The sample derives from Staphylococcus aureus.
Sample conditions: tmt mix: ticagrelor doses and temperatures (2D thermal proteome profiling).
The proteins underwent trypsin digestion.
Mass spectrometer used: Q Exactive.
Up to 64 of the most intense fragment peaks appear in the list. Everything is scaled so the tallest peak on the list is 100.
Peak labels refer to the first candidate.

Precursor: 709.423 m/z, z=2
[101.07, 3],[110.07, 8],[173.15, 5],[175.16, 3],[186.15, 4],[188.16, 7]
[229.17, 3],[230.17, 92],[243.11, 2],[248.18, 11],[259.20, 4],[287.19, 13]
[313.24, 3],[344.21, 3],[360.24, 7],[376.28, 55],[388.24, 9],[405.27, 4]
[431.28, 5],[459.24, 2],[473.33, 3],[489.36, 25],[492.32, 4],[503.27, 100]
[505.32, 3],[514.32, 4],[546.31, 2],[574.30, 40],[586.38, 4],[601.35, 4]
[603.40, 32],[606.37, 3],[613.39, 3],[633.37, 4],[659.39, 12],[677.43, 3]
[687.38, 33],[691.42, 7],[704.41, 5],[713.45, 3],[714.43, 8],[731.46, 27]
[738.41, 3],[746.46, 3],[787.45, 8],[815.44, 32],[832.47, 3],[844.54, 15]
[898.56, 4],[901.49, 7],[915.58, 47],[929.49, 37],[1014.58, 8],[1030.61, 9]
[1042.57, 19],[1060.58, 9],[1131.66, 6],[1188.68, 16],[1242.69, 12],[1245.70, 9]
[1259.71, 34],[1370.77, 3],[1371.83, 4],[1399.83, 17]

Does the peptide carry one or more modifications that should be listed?
Yes. What should be reported: a TMT 6/10/11-plex tag on the N-terminus and a TMT 6/10/11-plex tag on K9.

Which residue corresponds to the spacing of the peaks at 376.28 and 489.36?
Taking the difference yields 113.08, in agreement with leucine or isoleucine (L/I), residue mass 113.08.

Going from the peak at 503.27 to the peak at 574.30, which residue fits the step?
Spacing 71.03 -> alanine (A), residue mass 71.04.

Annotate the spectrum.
{"y1 +K[TMT6plex]": 376.28, "y2 +L": 489.36, "y3 +N": 603.40, "y4 +Q": 731.46, "y5 +L": 844.54, "y6 +A": 915.58, "y7 +D": 1030.61, "y8 +T": 1131.66, "b1 +[TMT6plex]-G": 287.19, "b2 +T": 388.24, "b3 +D": 503.27, "b4 +A": 574.30, "b5 +L": 687.38, "b6 +Q": 815.44, "b7 +N": 929.49, "b8 +L": 1042.57, "y3-NH3": 586.38, "y4-H2O": 713.45, "y4-NH3": 714.43, "y6-NH3": 898.56, "a1": 259.20, "a2": 360.24, "a4": 546.31, "a5": 659.39, "a6": 787.45, "a7": 901.49, "a8": 1014.58, "QN internal": 243.11, "immonium Q": 101.07, "whole tag": 230.17}

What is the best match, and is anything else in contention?
[TMT6plex]-GTDALQNLK[TMT6plex] (0.99)

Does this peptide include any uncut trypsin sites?
Count: 0.